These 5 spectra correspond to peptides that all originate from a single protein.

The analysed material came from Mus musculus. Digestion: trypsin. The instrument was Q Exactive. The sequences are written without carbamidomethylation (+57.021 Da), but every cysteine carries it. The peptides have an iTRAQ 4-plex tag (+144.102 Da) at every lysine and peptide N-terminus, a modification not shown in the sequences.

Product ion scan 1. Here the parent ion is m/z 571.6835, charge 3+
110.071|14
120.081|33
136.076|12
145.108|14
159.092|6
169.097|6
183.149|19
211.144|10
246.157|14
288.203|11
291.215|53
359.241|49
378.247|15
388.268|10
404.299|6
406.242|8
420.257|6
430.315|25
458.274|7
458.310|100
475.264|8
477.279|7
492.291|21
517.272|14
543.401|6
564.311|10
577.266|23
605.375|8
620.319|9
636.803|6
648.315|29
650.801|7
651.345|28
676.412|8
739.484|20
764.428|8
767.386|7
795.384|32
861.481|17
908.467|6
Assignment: TLVLPALPLSSADK, confident, 99%
Peak annotations:
  145.108 cleaved tag
  169.097 int PA
  183.149 int LP-CO
  211.144 int LP
  246.157 b1
  291.215 y1
  359.241 b2
  406.242 y2
  430.315 a3
  458.310 b3
  477.279 y3
  564.311 y4
  651.345 y5
  739.484 b6
  764.428 y6
  861.481 y7

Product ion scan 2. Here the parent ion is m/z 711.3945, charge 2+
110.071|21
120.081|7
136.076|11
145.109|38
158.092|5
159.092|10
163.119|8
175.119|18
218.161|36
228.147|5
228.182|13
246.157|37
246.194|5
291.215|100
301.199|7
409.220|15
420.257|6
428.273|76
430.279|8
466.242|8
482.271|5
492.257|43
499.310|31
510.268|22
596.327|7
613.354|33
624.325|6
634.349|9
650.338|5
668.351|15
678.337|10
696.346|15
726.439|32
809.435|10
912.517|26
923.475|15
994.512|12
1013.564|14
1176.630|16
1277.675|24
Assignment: TYTWLNAHK, confident, 99%
Peak annotations:
  110.071 H immonium
  136.076 Y immonium
  145.109 cleaved tag
  159.092 W immonium
  218.161 a1
  246.157 b1
  291.215 y1
  409.220 b2
  428.273 y2
  482.271 a3
  492.257 b3-H2O
  499.310 y3
  510.268 b3
  596.327 y4-NH3
  613.354 y4
  668.351 a4
  678.337 b4-H2O
  696.346 b4
  726.439 y5
  809.435 b5
  912.517 y6
  923.475 b6
  994.512 b7
  1013.564 y7
  1176.630 y8

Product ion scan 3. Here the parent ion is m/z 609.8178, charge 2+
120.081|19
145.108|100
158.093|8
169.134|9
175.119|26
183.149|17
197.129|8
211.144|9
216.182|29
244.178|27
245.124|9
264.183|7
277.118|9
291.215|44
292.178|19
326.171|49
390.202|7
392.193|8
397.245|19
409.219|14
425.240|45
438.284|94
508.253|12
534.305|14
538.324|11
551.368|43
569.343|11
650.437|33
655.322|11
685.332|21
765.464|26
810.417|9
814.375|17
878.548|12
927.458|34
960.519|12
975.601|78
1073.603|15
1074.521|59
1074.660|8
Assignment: FLEFEFSR, confident, 99%
Peak annotations:
  120.081 F immonium
  145.108 cleaved tag
  158.093 y1-NH3
  175.119 y1
  245.124 y2-NH3
  264.183 a1
  292.178 b1
  390.202 int LEF
  392.193 y3-NH3
  409.219 y3
  534.305 b3
  685.332 y5
  810.417 b5
  814.375 y6
  927.458 y7

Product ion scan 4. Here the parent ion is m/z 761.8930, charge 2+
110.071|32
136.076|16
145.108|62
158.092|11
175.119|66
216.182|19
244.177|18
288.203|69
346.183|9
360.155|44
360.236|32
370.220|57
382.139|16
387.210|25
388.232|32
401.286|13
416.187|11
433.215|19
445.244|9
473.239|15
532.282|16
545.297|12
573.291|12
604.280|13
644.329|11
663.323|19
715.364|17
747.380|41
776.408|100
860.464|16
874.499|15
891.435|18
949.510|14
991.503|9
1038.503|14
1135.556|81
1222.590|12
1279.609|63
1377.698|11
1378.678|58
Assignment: VGSPFDLMVSGNR, confident, 99%
Peak annotations:
  145.108 cleaved tag
  158.092 y1-NH3
  175.119 y1
  216.182 a1
  244.177 b1
  346.183 y3
  360.155 int PFD
  360.236 a3
  370.220 b3-H2O
  388.232 b3
  416.187 y4-NH3
  433.215 y4
  473.239 int PFDL
  532.282 y5
  604.280 int PFDLM
  663.323 y6
  747.380 b6
  776.408 y7
  860.464 b7
  891.435 y8
  991.503 b8
  1038.503 y9
  1135.556 y10
  1222.590 y11
  1279.609 y12

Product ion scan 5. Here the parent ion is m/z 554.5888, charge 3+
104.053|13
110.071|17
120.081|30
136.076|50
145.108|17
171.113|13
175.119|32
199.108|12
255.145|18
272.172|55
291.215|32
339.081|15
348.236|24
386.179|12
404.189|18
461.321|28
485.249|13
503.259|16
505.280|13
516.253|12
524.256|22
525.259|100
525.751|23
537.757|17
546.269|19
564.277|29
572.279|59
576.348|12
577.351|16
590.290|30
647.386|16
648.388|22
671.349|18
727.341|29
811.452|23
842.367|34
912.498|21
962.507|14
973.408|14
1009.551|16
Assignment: DGSVSVMDYYEPR, confident, 99%
Peak annotations:
  104.053 M immonium
  136.076 Y immonium
  145.108 cleaved tag
  175.119 y1
  255.145 y2-NH3
  272.172 y2
  386.179 b3-H2O
  404.189 b3
  485.249 b4-H2O
  503.259 b4
  546.269 y4-H2O
  564.277 y4
  572.279 b5-H2O
  590.290 b5
  671.349 b6-H2O
  727.341 y5
  842.367 y6
  973.408 y7

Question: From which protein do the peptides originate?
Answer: CD109 antigen (Cd109, Q8R422).

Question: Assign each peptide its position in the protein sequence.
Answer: TLVLPALPLSSADK (86-99), VGSPFDLMVSGNR (481-493), TYTWLNAHK (1015-1023), FLEFEFSR (1076-1083), DGSVSVMDYYEPR (1376-1388).

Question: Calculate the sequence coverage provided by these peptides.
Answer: Of 1442 residues, they cover 57 (4%).